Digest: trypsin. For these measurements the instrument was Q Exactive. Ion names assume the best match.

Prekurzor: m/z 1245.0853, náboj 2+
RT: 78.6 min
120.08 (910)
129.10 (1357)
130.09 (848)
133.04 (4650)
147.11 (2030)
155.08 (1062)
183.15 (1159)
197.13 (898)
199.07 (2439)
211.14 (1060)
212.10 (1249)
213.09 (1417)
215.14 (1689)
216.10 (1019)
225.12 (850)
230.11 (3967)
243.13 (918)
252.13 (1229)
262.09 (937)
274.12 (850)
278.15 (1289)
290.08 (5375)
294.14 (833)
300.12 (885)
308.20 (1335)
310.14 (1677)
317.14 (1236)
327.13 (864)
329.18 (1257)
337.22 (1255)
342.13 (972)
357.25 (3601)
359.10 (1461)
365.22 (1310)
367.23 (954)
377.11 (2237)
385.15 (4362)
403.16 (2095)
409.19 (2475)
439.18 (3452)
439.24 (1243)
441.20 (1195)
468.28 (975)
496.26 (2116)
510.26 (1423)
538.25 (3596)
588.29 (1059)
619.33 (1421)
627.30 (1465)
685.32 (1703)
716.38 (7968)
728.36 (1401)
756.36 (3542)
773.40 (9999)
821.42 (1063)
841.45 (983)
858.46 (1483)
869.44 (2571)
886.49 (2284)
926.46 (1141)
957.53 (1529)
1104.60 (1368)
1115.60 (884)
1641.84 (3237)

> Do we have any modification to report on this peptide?
Yes, it bears carbamidomethylation on C3.

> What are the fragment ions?
147.11 y1 +K, 278.15 y2 +M, 409.19 y3 +M, 619.33 y5 +PI, 716.38 y6 +P, 773.40 y7 +G, 886.49 y8 +I, 957.53 y9 +A, 1104.60 y10 +F, 1641.84 y15, 821.42 y15^2+, 243.13 b2 +EL, 403.16 b3 +C[Carbamidomethyl], 129.10 y1-H2O, 130.09 y1-NH3, 225.12 b2-H2O, 385.15 b3-H2O, 215.14 a2, 252.13 int. GPP, 308.20 int. PPI, 310.14 int. PPD, 317.14 int. SQT, 342.13 int. PDE, 359.10 int. C[Carbamidomethyl]ES-H2O, 365.22 int. IGPP, 377.11 int. C[Carbamidomethyl]ES, 439.18 int. PPDE, 439.24 int. PPIM, 441.20 int. PDEV, 538.25 int. PPDEV, 685.32 int. PPDEVF, 120.08 immonium F, 133.04 immonium C(cam)

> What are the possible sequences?
ELC[Carbamidomethyl]ESQTPPDEVFAIGPPIMMK - 90%

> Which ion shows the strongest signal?
The signal at m/z 773.40 corresponds to y7, namely the last 7 residues (GPPIMMK), charge 1+.

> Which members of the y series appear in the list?
y1, y2, y3, y5, y6, y7, y8, y9, y10 and y15.

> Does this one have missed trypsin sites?
No, none.